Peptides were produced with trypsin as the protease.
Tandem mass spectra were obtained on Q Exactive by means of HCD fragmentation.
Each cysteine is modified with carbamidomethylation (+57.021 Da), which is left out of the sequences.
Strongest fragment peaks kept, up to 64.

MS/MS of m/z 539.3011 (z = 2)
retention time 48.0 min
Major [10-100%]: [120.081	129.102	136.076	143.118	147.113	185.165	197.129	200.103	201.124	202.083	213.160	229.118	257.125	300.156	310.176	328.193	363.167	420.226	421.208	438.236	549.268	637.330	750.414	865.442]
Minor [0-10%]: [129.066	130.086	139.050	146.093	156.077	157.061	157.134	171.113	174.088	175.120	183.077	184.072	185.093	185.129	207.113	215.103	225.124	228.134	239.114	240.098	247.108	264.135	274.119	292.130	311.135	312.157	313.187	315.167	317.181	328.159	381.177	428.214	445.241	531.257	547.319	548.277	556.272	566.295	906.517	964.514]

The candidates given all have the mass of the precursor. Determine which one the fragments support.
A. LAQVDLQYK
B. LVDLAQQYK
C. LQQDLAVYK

B.

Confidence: firm, 99%
Fragment matches:
| m/z | ion |
|---|---|
| 185.165 | a2 |
| 136.076 | imm. Y |
| 865.442 | y7 |
| 229.118 | internal DL |
| 421.208 | y3-NH3 |
| 213.160 | b2 |
| 201.124 | internal DL-CO |
| 129.102 | y1-H2O |
| 637.330 | y5 |
| 200.103 | internal AQ |
| 147.113 | y1 |
| 300.156 | internal DLA |
| 549.268 | y4-NH3 |
| 310.176 | y2 |
| 438.236 | y3 |
| 420.226 | y3-H2O |
| 257.125 | internal QQ |
| 750.414 | y6 |
| 130.086 | y1-NH3 |
| 428.214 | internal DLAQ |
| 566.295 | y4 |
| 964.514 | y8 |
| 264.135 | internal QY-CO |
| 157.134 | internal LA-CO |
| 313.187 | internal LAQ |
| 292.130 | internal QY |
| 215.103 | internal VD |
| 185.129 | internal LA |